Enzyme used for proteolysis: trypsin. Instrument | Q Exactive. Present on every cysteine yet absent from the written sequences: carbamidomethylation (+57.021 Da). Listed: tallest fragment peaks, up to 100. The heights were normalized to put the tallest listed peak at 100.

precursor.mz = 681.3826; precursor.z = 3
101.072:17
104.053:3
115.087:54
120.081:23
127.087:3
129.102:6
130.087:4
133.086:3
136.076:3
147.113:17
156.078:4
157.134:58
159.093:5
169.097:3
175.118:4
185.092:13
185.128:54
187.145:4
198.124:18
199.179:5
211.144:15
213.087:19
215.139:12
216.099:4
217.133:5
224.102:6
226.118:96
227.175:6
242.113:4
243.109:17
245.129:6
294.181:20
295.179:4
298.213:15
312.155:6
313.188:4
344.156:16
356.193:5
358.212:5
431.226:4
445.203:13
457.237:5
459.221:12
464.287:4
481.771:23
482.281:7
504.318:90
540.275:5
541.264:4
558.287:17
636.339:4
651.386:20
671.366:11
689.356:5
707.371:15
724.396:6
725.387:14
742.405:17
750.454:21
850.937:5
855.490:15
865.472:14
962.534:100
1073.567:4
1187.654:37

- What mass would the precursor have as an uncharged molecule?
  2041.126 Da. Working: subtract the proton mass 1.00728 from the m/z, then multiply by 3.

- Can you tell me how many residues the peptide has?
  A total of 18 residues.

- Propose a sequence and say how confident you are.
  ALLTTNQLPQPDVFPLFK 99%

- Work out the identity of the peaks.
  y1 147.11
y2 294.18
y4 504.32
y5 651.39
y6 750.45
y8 962.53
y8^2 481.77
y10 1187.65
b2 185.13
b3 298.21
b7 742.41
b8 855.49
y1-18 129.10
y1-17 130.09
y9-17 1073.57
b7-18 724.40
b7-17 725.39
a2 157.13
int. PD-28 185.09
int. LT-28 187.15
int. PQ-28 198.12
int. LL-28 199.18
int. LP 211.14
int. PD 213.09
int. LT 215.14
int. TN 216.10
int. FP-28 217.13
int. PQ 226.12
int. LL 227.18
int. NQ 243.11
int. FP 245.13
int. PDV 312.16
int. TNQ 344.16
int. NQL 356.19
int. FPL 358.21
int. TTNQ 445.20
int. TNQL 457.24
int. PDVF 459.22
immonium Q 101.07
immonium F 120.08

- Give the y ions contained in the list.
  y1, y2, y4, y5, y6, y8 and y10.